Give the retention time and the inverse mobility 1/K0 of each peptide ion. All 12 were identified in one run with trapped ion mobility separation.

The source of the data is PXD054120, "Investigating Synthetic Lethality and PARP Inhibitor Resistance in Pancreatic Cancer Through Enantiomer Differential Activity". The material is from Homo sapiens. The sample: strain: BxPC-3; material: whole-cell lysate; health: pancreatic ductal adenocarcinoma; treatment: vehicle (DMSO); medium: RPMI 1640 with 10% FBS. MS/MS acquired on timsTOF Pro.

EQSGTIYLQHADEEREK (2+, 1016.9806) RT 19.2 min; 1/K0 = 1.172
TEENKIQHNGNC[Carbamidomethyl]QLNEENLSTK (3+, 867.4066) RT 18.5 min; 1/K0 = 0.945
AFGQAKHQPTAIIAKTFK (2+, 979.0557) RT 22.6 min; 1/K0 = 1.191
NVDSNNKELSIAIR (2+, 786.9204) RT 26.1 min; 1/K0 = 1.052
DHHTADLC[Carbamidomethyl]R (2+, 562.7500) RT 7.7 min; 1/K0 = 0.856
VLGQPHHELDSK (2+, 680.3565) RT 13.5 min; 1/K0 = 0.969
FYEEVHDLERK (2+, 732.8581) RT 21.9 min; 1/K0 = 1.010
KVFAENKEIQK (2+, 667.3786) RT 13.0 min; 1/K0 = 0.963
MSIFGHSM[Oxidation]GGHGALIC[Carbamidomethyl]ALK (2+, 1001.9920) RT 33.2 min; 1/K0 = 1.202
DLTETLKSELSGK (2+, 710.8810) RT 38.1 min; 1/K0 = 1.016
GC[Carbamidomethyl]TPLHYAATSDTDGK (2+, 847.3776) RT 19.5 min; 1/K0 = 1.050
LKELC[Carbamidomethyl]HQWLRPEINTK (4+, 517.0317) RT 26.0 min; 1/K0 = 0.843